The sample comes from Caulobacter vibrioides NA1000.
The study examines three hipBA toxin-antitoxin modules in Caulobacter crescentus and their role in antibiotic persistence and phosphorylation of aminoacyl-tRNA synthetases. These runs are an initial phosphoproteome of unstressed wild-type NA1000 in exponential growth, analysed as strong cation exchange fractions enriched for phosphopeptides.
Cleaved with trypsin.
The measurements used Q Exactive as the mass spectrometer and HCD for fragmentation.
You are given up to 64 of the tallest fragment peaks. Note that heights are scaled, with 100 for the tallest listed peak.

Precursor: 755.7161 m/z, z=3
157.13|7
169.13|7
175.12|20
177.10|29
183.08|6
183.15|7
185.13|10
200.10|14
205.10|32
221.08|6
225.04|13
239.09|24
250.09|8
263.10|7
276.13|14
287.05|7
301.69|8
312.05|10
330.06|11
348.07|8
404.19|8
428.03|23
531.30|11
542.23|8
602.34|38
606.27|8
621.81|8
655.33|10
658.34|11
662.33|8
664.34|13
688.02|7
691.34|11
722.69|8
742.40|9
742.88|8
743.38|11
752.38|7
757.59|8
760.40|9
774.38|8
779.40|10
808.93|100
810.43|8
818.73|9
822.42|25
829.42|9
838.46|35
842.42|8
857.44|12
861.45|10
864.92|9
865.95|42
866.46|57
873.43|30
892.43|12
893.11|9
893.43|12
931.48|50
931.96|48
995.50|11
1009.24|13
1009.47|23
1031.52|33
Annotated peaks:
m/z 175.12: y1
m/z 531.30: y4
m/z 602.34: y5
m/z 838.46: y7
m/z 760.40: y13^2
m/z 808.93: y14^2
m/z 865.95: y15^2
m/z 931.48: y16^2
m/z 995.50: y17^2
m/z 205.10: b2
m/z 276.13: b3
m/z 404.19: b4
m/z 857.44: y15-NH3^2
m/z 177.10: a2
m/z 866.46: y15^2 iso1
Candidate: GFAQMNPPIREADHVAGIWR
Reliability: 99%
PTMs: none | Share of listed intensity explained: 44% | Bond coverage: 10 of 19 | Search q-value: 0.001 | Protein: Dihydroorotase (CCNA_00392, A0A0H3C5S1) | Protein positions: 273-292 | Species: Caulobacter vibrioides